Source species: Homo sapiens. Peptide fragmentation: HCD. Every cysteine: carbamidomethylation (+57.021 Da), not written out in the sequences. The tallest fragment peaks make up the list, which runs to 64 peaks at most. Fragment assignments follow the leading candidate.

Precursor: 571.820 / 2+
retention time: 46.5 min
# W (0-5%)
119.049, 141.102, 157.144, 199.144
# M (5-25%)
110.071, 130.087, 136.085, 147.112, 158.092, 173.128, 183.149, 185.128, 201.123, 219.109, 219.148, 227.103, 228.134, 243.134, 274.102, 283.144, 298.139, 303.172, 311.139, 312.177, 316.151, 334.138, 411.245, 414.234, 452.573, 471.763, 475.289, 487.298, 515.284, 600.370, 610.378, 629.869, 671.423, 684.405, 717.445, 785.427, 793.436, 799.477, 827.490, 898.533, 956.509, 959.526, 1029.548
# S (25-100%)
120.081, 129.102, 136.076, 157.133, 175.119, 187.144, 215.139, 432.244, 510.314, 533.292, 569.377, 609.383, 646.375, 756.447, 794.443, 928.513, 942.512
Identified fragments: 110.071 -> imm(H), 120.081 -> imm(F), 158.092 -> y1-NH3+, 173.128 -> a2+, 175.119 -> y1+, 201.123 -> b2+, 274.102 -> int SDA, 298.139 -> b3-H2O+, 312.177 -> y2+, 316.151 -> b3+, 334.138 -> int DAF, 411.245 -> y3+, 471.763 -> y8++, 510.314 -> y4+, 515.284 -> y9++, 609.383 -> y5+, 756.447 -> y6+, 827.490 -> y7+, 942.512 -> y8+, 1029.548 -> y9+
Likeliest peptide: LSDAFVVVHR - 0.99
Modified residues: none
Molecular formula: C52H83N15O14
Calculated monoisotopic mass: 1141.6244 Da
Matched intensity: 38%
Organism: Homo sapiens
Residues the ladder does not order: none